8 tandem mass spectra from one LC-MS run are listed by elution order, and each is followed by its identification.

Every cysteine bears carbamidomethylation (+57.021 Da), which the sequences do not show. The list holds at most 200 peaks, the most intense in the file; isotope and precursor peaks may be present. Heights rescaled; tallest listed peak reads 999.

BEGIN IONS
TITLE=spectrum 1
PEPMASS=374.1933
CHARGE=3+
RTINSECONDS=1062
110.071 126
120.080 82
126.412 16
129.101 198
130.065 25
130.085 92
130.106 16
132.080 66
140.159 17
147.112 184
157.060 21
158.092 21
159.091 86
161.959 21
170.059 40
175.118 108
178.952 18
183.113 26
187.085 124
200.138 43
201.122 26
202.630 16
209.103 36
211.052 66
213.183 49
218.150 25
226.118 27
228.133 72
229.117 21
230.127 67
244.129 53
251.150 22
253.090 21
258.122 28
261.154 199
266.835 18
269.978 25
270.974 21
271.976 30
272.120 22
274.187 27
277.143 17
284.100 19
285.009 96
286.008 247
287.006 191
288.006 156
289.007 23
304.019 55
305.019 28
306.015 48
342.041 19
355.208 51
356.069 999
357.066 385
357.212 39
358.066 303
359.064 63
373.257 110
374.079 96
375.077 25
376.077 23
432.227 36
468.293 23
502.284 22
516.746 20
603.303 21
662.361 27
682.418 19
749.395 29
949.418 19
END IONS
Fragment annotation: imm. H at 110.071, y1-H2O at 129.101, y1-NH3 at 130.085, y1-H2O+i at 130.106, y1 at 147.112, imm. W at 159.091, y2-H2O at 200.138, y2-NH3 at 201.122, y2 at 218.150, a2 at 230.127, b2 at 258.122, y3 at 355.208, y8(2+) at 432.227, y4 at 468.293, y9-NH3(2+) at 516.746, y6 at 662.361, y7 at 749.395
Ranking: {"AWNSGHLHAK": "99%"}
Precursor mass error: +0.6 ppm | Backbone bonds with an ion: 7 of 9 | Stretches of unproven order: A1-W2, G5-H6

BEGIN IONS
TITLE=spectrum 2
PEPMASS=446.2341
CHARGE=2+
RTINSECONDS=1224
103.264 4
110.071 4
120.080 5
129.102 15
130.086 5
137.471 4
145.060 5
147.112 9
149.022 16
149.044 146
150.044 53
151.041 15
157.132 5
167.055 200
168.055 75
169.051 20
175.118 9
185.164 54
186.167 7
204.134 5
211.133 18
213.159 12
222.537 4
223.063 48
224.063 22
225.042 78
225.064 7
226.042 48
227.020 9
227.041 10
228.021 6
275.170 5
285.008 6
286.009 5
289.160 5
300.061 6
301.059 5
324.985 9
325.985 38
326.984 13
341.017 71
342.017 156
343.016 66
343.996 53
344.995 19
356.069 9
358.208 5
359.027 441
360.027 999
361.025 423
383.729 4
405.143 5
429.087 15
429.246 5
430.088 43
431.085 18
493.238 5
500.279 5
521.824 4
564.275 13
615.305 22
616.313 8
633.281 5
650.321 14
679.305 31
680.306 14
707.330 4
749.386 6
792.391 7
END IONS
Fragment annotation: y1-H2O at 129.102, y1-NH3 at 130.086, y1 at 147.112, a2 at 185.164, a2+i at 186.167, y2 at 204.134, b2 at 213.159, y3 at 275.170, y4-CH4SO at 358.208, y5-CH4SO at 429.246, y5 at 493.238, y6-CH4SO at 500.279, y6 at 564.275, y7-CH4SO at 615.305, y7-CH4SO+i at 616.313, y7 at 679.305, y7+i at 680.306, y8 at 792.391
Ranking: {"VLDAAM[Oxidation]AGK": "90%"}
Precursor mass error: +0.6 ppm | Backbone bonds with an ion: 7 of 8 | Stretches of unproven order: A5-M6

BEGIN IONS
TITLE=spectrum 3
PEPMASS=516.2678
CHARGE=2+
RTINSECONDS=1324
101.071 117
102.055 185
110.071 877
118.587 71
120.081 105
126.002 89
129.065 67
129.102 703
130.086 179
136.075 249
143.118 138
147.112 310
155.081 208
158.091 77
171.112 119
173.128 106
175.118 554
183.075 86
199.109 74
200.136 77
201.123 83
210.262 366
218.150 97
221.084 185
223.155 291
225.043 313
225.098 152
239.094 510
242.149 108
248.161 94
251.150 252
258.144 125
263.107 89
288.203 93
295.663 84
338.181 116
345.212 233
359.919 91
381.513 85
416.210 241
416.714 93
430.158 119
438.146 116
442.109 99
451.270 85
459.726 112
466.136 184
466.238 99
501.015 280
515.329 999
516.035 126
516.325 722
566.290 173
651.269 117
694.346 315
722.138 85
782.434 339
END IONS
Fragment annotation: imm. Q at 101.071, imm. H at 110.071, imm. Y at 136.075, y1-NH3 at 158.091, a2 at 173.128, y1 at 175.118, b2 at 201.123, b3 at 338.181, y6(2+) at 416.210, y6(2+)+i at 416.714, y3 at 451.270, y7(2+) at 459.726, b4 at 466.238, y4 at 566.290, b6 at 694.346
Ranking: {"LSHQDLYR": "99%"}
Precursor mass error: +1.4 ppm | Backbone bonds with an ion: 7 of 7 | Stretches of unproven order: none

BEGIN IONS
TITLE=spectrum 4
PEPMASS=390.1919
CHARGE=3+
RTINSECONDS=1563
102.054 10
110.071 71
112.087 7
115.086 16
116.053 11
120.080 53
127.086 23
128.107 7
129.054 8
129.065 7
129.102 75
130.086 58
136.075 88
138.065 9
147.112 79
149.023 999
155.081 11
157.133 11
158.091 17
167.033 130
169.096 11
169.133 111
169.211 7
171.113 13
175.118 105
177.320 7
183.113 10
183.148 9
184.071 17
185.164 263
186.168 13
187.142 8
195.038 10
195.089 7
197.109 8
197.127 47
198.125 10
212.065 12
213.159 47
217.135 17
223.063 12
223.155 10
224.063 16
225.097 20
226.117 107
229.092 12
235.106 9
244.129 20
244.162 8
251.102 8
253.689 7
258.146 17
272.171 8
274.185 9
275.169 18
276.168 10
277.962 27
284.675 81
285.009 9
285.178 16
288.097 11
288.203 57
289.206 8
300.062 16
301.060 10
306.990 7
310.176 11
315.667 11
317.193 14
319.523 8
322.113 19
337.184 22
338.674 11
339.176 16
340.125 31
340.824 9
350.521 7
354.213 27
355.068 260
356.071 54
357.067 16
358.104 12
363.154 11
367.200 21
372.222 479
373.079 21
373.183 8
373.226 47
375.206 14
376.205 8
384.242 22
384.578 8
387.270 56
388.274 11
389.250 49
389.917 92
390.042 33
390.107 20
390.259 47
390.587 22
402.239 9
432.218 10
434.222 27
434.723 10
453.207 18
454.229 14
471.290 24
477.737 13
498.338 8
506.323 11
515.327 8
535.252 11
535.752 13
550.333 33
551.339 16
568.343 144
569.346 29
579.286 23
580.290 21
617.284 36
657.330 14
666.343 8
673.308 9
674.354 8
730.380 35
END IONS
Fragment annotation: imm. H at 110.071, y1-H2O at 129.102, y1-NH3 at 130.086, imm. Y at 136.075, y1 at 147.112, y2 at 310.176, y3 at 367.200, y7(2+) at 434.222, y7(2+)+i at 434.723, y4 at 454.229, y8(2+) at 477.737, y9(2+) at 535.252, y9(2+)+i at 535.752, y5 at 617.284, y6 at 730.380
Ranking: {"VDSHLYSGYK": "90%"}
Precursor mass error: -1.9 ppm | Backbone bonds with an ion: 9 of 9 | Stretches of unproven order: none

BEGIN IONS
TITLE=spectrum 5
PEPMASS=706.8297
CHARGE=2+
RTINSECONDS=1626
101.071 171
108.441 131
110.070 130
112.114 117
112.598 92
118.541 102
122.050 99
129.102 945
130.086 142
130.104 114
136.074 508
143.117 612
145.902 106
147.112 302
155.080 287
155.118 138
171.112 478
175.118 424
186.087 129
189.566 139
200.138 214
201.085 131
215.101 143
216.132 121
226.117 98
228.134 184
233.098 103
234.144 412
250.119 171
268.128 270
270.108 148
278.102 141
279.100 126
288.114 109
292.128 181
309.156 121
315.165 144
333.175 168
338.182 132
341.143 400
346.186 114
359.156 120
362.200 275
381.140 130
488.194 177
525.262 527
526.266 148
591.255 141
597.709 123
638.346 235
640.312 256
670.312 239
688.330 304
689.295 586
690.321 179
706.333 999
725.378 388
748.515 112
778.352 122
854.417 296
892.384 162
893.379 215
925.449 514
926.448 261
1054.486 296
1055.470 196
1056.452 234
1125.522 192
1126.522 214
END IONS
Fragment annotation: y1 at 175.118, b2 at 201.085, b3-H2O at 270.108, b3 at 288.114, b4-H2O at 341.143, b4 at 359.156, b5 at 488.194, y7 at 925.449, y7+i at 926.448, y8 at 1054.486, y9 at 1125.522, y9+i at 1126.522
Ranking: {"AESAEDFPMLFR": "90%"}
Precursor mass error: +0.5 ppm | Backbone bonds with an ion: 5 of 11 | Stretches of unproven order: A1-E2, D6-F11

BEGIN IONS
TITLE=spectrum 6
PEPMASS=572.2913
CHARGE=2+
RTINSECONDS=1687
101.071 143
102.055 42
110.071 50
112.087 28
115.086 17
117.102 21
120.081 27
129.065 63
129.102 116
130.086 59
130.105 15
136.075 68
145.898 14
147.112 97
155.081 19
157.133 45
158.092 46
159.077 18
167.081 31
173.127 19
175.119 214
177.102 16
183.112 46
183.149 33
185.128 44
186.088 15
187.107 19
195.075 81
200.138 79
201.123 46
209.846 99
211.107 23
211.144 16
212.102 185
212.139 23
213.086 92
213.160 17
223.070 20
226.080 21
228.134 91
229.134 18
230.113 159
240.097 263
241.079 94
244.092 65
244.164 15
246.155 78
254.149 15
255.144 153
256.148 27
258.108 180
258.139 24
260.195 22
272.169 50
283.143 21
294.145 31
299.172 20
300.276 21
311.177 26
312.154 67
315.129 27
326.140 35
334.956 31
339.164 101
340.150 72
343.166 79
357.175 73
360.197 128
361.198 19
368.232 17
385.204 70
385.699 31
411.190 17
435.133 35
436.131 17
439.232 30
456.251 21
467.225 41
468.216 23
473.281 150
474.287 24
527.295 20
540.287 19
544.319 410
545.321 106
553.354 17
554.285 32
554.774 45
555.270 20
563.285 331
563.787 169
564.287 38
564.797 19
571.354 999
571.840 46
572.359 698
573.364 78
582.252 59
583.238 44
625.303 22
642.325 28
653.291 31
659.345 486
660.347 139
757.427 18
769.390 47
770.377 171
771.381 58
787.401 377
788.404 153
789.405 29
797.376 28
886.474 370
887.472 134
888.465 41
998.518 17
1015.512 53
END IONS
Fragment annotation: a1 at 101.071, imm. E at 102.055, imm. R-NH3 at 112.087, internal AL-CO at 157.133, y1-NH3 at 158.092, y1 at 175.119, internal AL at 185.128, internal NA at 186.088, internal VQ-CO at 200.138, internal VQ at 228.134, a2 at 230.113, b2-H2O at 240.097, b2-NH3 at 241.079, internal QD at 244.092, y2 at 246.155, b2 at 258.108, internal ALN at 299.172, internal QDA at 315.129, b3-H2O at 339.164, b3-NH3 at 340.150, b3 at 357.175, y3 at 360.197, y3+i at 361.198, y7-H2O(2+) at 385.204, y4-NH3 at 456.251, b4-H2O at 467.225, y4 at 473.281, y4+i at 474.287, y5-NH3 at 527.295, y5 at 544.319, y5+i at 545.321, p-H2O(2+) at 563.285, p-H2O(2+)+i at 563.787, p-H2O(2+)+2i at 564.287, b5-H2O at 582.252, b5-NH3 at 583.238, b6-H2O at 653.291, y6 at 659.345, y6+i at 660.347, y7-H2O at 769.390, y7-NH3 at 770.377, y7-NH3+i at 771.381, y7 at 787.401, y7+i at 788.404, y7+2i at 789.405, y8 at 886.474, y8+i at 887.472, y9 at 1015.512
Ranking: {"QEVQDALNAR": "99%"}
Precursor mass error: +0.0 ppm | Backbone bonds with an ion: 9 of 9 | Stretches of unproven order: none

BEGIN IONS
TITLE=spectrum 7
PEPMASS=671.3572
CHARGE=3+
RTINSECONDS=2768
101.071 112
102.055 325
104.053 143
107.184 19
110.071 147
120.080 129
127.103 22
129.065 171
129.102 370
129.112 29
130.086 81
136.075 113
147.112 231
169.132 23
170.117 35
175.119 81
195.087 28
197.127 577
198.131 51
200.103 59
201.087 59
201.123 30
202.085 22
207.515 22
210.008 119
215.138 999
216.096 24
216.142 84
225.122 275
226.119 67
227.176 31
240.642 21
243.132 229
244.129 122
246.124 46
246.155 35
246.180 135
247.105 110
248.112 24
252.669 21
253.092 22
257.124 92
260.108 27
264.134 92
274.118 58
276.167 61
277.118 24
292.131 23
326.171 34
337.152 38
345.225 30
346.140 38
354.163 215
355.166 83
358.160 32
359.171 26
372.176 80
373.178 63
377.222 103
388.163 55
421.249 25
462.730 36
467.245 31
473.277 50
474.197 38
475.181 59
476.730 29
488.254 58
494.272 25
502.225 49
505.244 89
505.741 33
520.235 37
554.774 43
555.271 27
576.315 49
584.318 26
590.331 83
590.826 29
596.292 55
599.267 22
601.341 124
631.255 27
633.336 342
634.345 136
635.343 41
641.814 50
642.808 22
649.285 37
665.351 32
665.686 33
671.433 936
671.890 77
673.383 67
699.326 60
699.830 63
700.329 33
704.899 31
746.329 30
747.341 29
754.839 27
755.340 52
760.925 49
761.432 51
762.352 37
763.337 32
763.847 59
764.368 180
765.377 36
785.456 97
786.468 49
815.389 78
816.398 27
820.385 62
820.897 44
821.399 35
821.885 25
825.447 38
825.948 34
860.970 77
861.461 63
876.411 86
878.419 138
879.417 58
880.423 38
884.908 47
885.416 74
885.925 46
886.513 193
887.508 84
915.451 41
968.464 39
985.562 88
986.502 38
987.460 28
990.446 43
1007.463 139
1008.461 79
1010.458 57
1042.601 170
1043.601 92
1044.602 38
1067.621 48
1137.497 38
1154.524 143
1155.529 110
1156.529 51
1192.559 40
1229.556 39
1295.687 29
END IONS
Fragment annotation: a1 at 101.071, imm. E at 102.055, imm. H at 110.071, imm. R at 129.112, imm. Y at 136.075, y1 at 175.119, y2 at 246.155, a2 at 264.134, b2-H2O at 274.118, b2 at 292.131, y3 at 345.225, b3-NH3 at 346.140, y4 at 473.277, b4-H2O at 474.197, b4-NH3 at 475.181, b8-H2O(2+) at 476.730, b9-H2O(2+) at 505.244, b9-H2O(2+)+i at 505.741, b10-H2O(2+) at 554.774, b10-H2O(2+)+i at 555.271, y5-NH3 at 584.318, y11(2+) at 590.331, y5 at 601.341, p-H2O(3+) at 665.351, p-H2O(3+)+i at 665.686, y14(2+) at 760.925, y14(2+)+i at 761.432, y7 at 785.456, b7-H2O at 815.389, b7-H2O+i at 816.398, y15(2+) at 825.447, y15(2+)+i at 825.948, y16(2+) at 860.970, y8 at 886.513, y9 at 985.562, b9-NH3 at 1010.458, y10 at 1042.601, y10+i at 1043.601, y10+2i at 1044.602
Ranking: {"QYAEIIDHGVTLAQQVAR": "99%"}
Precursor mass error: +0.5 ppm | Backbone bonds with an ion: 13 of 17 | Stretches of unproven order: Q1-Y2, I5-D7, L12-A13
Probable second peptide in the scan: EIELEDKFENMGAQMVK (3+), giving y1 at 147.112, b2 at 243.132, y2 at 246.180, b3 at 372.176, y3 at 377.222, y5 at 576.315, y6 at 633.336, y8 at 878.419, y9 at 1007.463, y10 at 1154.524

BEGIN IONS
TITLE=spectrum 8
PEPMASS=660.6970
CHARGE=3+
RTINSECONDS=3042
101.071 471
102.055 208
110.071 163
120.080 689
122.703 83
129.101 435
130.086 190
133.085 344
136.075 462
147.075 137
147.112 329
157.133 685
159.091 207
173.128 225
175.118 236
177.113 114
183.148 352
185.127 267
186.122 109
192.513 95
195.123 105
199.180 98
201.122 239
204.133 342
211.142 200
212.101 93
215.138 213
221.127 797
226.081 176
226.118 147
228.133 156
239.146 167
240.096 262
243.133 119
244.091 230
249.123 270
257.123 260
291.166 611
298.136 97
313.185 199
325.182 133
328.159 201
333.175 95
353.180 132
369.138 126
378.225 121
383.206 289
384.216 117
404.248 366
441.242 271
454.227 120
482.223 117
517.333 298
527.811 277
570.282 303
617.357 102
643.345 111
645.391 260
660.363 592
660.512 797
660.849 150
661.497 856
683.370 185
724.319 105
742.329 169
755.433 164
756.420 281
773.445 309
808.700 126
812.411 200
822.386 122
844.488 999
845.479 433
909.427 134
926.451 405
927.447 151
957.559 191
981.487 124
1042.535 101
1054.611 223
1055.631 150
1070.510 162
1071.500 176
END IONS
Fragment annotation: imm. Q at 101.071, imm. E at 102.055, y1-H2O at 129.101, y1-NH3 at 130.086, y1 at 147.112, a2 at 157.133, internal LS-CO at 173.128, internal PL-CO at 183.148, b2 at 185.127, y2-H2O at 186.122, internal LS at 201.122, y2 at 204.133, internal PL at 211.142, internal NP at 212.101, internal EI-CO at 215.138, internal EN-H2O at 226.081, internal EI at 243.133, internal EN at 244.091, internal QQ at 257.123, y3 at 291.166, b3 at 313.185, internal NPL at 325.182, internal AQQ at 328.159, y7-H2O(2+) at 378.225, y4 at 404.248, b4 at 441.242, internal IENP at 454.227, y5 at 517.333, y10(2+) at 527.811, b5 at 570.282, y6 at 645.391, b6 at 683.370, y7-H2O at 755.433, y7-NH3 at 756.420, y7 at 773.445, b7 at 812.411, y8 at 844.488, b8-NH3 at 909.427, b8 at 926.451, b8+i at 927.447, y9 at 957.559, y10 at 1054.611
Ranking: {"AIQQEIENPLAQQILSGK": "99%"}
Precursor mass error: +0.2 ppm | Backbone bonds with an ion: 16 of 17 | Stretches of unproven order: A1-I2

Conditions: Protease: trypsin. For these measurements the instrument was Q Exactive HF-X.